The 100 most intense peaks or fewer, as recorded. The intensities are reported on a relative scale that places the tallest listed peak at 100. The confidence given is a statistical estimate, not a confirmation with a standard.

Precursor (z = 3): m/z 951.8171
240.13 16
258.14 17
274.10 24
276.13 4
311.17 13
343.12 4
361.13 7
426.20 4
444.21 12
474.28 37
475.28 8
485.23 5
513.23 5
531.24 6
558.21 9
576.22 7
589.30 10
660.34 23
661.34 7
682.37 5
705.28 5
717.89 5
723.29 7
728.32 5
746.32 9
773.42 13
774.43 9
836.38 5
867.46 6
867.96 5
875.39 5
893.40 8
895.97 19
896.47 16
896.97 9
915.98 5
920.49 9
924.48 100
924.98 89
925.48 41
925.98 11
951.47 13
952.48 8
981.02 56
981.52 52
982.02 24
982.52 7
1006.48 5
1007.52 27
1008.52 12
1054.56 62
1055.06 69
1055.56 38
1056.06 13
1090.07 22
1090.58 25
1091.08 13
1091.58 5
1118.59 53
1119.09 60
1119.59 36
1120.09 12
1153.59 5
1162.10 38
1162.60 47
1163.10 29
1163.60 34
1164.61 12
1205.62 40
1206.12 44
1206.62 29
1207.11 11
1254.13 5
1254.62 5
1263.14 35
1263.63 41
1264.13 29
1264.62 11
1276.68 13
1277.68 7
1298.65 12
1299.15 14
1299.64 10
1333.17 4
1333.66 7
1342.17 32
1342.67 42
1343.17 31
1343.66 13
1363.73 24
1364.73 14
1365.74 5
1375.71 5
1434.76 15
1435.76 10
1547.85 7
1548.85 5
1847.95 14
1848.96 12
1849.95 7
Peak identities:
ion	m/z
y4+	474.28
y5+ +D	589.30
y6+ +A	660.34
y7+ +I	773.42
y8+ +F	920.49
y9+ +S	1007.52
y12+ +SLK[Formyl]	1363.73
y12++	682.37
y13+ +A	1434.76
y13++	717.89
y14+ +L	1547.85
y16++ +GE	867.46
y17++ +G	895.97
y18+ +G	1847.95
y18++	924.48
y19++ +I	981.02
y20++ +F	1054.56
y21++ +A	1090.07
y22++ +G	1118.59
y23++ +S	1162.10
y24++ +S	1205.62
y25++ +D	1263.14
y26++ +A	1298.65
y27++ +S	1342.17
b3+ +AVS	258.14
b5+ +AD	444.21
b6+ +S	531.24
b9+ +SGA	746.32
b10+ +F	893.40
b11+ +I	1006.48
y18-NH3++	915.98
y23-NH3++	1153.59
y25-H2O++	1254.13
y27-H2O++	1333.17
b3-H2O+	240.13
b4-H2O+	311.17
b5-H2O+	426.20
b6-H2O+	513.23
b9-H2O+	728.32
b10-H2O+	875.39
int. SAD	274.10
int. GAF	276.13
int. SADS	361.13
y4+ isotope	475.28
y6+ isotope	661.34
y7+ isotope	774.43
y16++ isotope	867.96
y17++ isotope	896.47
y17++ 2nd isotope	896.97
y18++ isotope	924.98
y18++ 2nd isotope	925.48
y18++ 3rd isotope	925.98
y19++ isotope	981.52
y19++ 2nd isotope	982.02
y19++ 3rd isotope	982.52
y9+ isotope	1008.52
y20++ isotope	1055.06
y20++ 2nd isotope	1055.56
y20++ 3rd isotope	1056.06
y21++ isotope	1090.58
y21++ 2nd isotope	1091.08
y21++ 3rd isotope	1091.58
y22++ isotope	1119.09
y22++ 2nd isotope	1119.59
y22++ 3rd isotope	1120.09
y23++ isotope	1162.60
y23++ 2nd isotope	1163.10
y23++ 3rd isotope	1163.60
y24++ isotope	1206.12
y24++ 2nd isotope	1206.62
y24++ 3rd isotope	1207.11
y25++ isotope	1263.63
y25++ 2nd isotope	1264.13
y25++ 3rd isotope	1264.62
y26++ isotope	1299.15
y26++ 2nd isotope	1299.64
y27-H2O++ isotope	1333.66
y27++ isotope	1342.67
y27++ 2nd isotope	1343.17
y12+ isotope	1364.73
y12+ 2nd isotope	1365.74
y13+ isotope	1435.76
y14+ isotope	1548.85
y18+ isotope	1848.96
y18+ 2nd isotope	1849.95
Call: AVSADSSGAFIGGGELASLK[Formyl]SFIADGNKR (75%) or AVSADSSGAFIGGGELAS[Formyl]LKSFIADGNKR (10%)
These differ only in where the modification sits.
Precursor neutral mass: 2852.429 Da

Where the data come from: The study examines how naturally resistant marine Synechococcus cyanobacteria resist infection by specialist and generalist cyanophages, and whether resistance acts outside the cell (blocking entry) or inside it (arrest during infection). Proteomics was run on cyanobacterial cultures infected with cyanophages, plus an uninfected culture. Experimental condition: organism: Synechococcus; treatment: cyanophage infection. The sample was digested using trypsin. Which instrument and fragmentation? Q Exactive and HCD.